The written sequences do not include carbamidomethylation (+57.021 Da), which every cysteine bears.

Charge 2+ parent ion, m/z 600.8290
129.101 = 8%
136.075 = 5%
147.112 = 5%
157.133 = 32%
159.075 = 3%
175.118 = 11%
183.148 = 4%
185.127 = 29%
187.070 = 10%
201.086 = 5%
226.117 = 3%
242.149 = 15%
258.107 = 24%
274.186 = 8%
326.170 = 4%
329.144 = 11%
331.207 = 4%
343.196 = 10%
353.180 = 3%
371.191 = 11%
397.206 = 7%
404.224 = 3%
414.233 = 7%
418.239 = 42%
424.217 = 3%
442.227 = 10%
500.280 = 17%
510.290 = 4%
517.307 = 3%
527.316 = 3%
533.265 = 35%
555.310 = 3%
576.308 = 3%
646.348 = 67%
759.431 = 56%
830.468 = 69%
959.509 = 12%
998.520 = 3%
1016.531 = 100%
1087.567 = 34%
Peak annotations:
175.118 → y1
274.186 → y2
331.207 → y3
418.239 → y4
533.265 → y5
646.348 → y6
759.431 → y7
830.468 → y8
959.509 → y9
1016.531 → y10
1087.567 → y11
185.127 → b2
242.149 → b3
371.191 → b4
442.227 → b5
555.310 → b6
998.520 → y10-H2O
353.180 → b4-H2O
424.217 → b5-H2O
157.133 → a2
343.196 → a4
414.233 → a5
527.316 → a6
159.075 → internal GE-CO
187.070 → internal GE
201.086 → internal EA
258.107 → internal AGE
329.144 → internal AGEA
ID: LAGEALLDSGVR (prob. 99%)
Formula: C51H89N15O18
Calculated monoisotopic mass: 1199.6510 Da
Explained intensity: 90%
Cleavages seen: 11 of 11
From protein: Ubiquitin-associated and SH3 domain-containing protein A (Ubash3a, Q3V3E1)
Location: 426-437
Neutral mass: 1199.643 Da
Residues the ladder does not order: none

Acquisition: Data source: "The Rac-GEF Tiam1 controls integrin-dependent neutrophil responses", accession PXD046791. Derived from Mus musculus. Conditions of this sample: material: neutrophils; treatment: fMLP; bait GST-Rac1-G15A; extract: GST-Rac1-G15A pull-down, high-pH reversed-phase fractions. Protein cleavage by trypsin. Fragment spectra were generated by HCD and measured on Orbitrap Fusion Lumos.